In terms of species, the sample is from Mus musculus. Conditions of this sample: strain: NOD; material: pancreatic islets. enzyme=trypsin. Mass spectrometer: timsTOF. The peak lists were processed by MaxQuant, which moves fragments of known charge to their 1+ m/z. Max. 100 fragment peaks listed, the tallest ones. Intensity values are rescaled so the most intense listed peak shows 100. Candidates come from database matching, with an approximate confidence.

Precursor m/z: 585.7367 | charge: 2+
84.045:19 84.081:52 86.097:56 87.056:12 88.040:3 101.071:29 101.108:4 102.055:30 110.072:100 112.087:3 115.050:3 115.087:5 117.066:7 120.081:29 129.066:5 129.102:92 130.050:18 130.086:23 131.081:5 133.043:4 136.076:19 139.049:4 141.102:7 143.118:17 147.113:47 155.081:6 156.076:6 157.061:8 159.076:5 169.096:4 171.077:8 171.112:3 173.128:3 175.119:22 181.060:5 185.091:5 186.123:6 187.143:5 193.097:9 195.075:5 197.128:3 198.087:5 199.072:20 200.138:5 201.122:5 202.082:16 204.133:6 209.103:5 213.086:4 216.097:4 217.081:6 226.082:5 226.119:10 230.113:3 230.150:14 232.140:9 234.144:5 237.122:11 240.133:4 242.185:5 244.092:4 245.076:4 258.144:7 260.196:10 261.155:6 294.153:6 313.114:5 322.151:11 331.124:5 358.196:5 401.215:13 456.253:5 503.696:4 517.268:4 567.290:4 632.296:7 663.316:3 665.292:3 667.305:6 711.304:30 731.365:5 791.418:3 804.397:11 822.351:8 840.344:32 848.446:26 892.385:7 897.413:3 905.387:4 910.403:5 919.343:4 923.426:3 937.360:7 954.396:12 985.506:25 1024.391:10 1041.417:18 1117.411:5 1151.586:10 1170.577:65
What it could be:
  ESYQM(ox)GHM(ox)R, 0.95
Calculated monoisotopic mass: 1169.4594 Da | Error: -0.5 ppm | Matched intensity: 25% | Bonds covered: 4 of 8 | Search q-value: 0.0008 | Source protein: Disintegrin and metalloproteinase domain-containing protein 10 (Adam10, O35598) | Precursor neutral mass: 1169.459 Da | Residues the ladder does not order: Y3-H7
Fragment matches: Imm-E-H2O = 84.05; Imm-Q = 101.07; a(1) = 102.06; Imm-H = 110.07; Imm-R-NH3 = 112.09; Imm-Y = 136.08; y(1) = 175.12; b(2)-H2O = 199.07; b(2) = 217.08; y(2) = 322.15; y(7)-NH3 = 937.36; y(7) = 954.40; y(8)-NH3 = 1024.39; y(8) = 1041.42